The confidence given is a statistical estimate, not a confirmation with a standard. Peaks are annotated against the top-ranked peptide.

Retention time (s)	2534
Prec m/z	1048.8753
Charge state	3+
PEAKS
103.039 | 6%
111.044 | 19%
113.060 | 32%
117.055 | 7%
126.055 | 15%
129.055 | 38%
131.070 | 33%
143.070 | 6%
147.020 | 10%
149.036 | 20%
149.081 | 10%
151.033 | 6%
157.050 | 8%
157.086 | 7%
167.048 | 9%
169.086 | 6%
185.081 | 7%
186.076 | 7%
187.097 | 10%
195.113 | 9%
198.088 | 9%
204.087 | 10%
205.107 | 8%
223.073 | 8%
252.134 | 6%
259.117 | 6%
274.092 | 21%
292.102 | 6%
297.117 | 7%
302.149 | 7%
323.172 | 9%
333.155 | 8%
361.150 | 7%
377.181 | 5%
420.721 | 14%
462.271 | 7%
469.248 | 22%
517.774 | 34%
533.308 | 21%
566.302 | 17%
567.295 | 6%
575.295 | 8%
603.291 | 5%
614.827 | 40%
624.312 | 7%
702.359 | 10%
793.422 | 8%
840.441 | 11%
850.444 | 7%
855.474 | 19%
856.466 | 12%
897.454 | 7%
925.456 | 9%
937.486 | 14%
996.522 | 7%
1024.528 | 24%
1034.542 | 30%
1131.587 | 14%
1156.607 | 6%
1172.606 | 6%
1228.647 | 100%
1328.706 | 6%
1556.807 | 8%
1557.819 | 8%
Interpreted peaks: 840.441 y8, 420.721 y8²⁺, 937.486 y9 +P, 469.248 y9²⁺, 1034.542 y10 +P, 517.774 y10²⁺, 1131.587 y11 +P, 566.302 y11²⁺, 1228.647 y12 +P, 614.827 y12²⁺, 198.088 b2 +(+43.01)-GP, 361.150 b3 +Y, 333.155 a3, 252.134 internal PPG, 302.149 internal PFG, 323.172 internal PPQ, 462.271 internal PPGPL, 533.308 internal PPGPLA, 567.295 internal PPQPF, 603.291 internal PFGPGF, 624.312 internal PPQPFG
ID: (+43.01)-GPYPPGPLAPPQPFGPGFVPPPPPPPYGPGR
Reliability: 0.60
Neutral mass: 3143.604 Da

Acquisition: The sample originates from Homo sapiens. Experimental condition: material: high density lipoprotein (HDL) particles; clinical group: healthy control; fraction: SCX salt step 20 mM; method: 2D SCX/RP LC-MS/MS, Q Exactive. Digested with trypsin. The technique used to fragment the peptides was HCD.